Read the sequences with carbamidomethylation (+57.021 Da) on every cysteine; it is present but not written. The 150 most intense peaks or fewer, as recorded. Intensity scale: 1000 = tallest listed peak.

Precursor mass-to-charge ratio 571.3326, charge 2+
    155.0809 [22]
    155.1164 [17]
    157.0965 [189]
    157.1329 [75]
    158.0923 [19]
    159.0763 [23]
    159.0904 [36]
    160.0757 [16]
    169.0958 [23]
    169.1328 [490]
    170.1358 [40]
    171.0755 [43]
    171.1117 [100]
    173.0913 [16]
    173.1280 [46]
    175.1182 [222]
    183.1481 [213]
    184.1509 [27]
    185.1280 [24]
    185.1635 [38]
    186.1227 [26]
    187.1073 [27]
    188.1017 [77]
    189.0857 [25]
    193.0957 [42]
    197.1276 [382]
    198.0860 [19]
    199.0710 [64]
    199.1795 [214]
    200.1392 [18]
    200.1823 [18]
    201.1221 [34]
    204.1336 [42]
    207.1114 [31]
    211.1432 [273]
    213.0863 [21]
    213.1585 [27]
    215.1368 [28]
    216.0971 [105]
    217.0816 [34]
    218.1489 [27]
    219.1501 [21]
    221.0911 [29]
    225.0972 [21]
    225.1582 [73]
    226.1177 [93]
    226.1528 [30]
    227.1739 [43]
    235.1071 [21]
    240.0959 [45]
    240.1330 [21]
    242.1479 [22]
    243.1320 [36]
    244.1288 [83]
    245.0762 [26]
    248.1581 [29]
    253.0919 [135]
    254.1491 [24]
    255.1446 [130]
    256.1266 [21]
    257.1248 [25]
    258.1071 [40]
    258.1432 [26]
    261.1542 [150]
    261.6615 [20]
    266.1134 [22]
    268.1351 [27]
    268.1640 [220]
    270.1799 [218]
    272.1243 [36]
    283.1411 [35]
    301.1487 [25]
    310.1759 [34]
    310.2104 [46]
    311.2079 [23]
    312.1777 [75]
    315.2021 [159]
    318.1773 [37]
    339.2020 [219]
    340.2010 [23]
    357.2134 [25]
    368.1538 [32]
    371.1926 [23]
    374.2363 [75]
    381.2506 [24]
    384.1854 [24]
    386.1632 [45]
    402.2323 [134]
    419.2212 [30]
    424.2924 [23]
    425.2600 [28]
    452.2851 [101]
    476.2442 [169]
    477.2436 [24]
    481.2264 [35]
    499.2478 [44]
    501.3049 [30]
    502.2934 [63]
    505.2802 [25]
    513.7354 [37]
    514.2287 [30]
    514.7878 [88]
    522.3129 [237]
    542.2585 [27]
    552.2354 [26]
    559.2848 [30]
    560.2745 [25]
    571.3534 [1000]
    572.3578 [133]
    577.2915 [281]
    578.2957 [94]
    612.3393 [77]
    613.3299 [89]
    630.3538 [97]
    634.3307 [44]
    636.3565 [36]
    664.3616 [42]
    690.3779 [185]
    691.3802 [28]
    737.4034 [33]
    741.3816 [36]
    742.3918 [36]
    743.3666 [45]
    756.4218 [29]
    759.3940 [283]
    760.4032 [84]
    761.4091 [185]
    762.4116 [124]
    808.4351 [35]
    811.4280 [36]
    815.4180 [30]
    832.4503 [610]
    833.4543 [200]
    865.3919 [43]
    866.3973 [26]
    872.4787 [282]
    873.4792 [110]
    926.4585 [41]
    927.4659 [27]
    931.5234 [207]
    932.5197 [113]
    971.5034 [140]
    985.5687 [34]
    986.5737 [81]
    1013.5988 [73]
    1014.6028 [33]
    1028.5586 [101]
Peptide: IPVAAITGTNGK
Estimated confidence: high
Mods: none; Elemental formula: C50H88N14O16; Mass error: +0.3 ppm; Share of listed intensity explained: 32%; Cleavages seen: 10 of 11; Order not shown by the fragments: G11-K12
Marked peaks: 183.1481 -> a2 | 184.1509 -> a2 13C | 186.1227 -> y2-H2O | 187.1073 -> y2-NH3 | 204.1336 -> y2 | 211.1432 -> b2 | 242.1479 -> internal-VAA | 268.1640 -> internal-PVA | 301.1487 -> y3-NH3 | 310.2104 -> b3 | 318.1773 -> y3 | 339.2020 -> internal-PVAA | 357.2134 -> internal-AAIT | 381.2506 -> b4 | 419.2212 -> y4 | 424.2924 -> a5 | 452.2851 -> b5 | 476.2442 -> y5 | 477.2436 -> y5 13C | 514.7878 -> y11^2 | 559.2848 -> y6-H2O | 577.2915 -> y6 | 578.2957 -> y6 13C | 690.3779 -> y7 | 691.3802 -> y7 13C | 761.4091 -> y8 | 762.4116 -> y8 13C | 815.4180 -> y9-NH3 | 832.4503 -> y9 | 833.4543 -> y9 13C | 931.5234 -> y10 | 932.5197 -> y10 13C | 1028.5586 -> y11

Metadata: Cleaved with trypsin. Recorded on Q Exactive.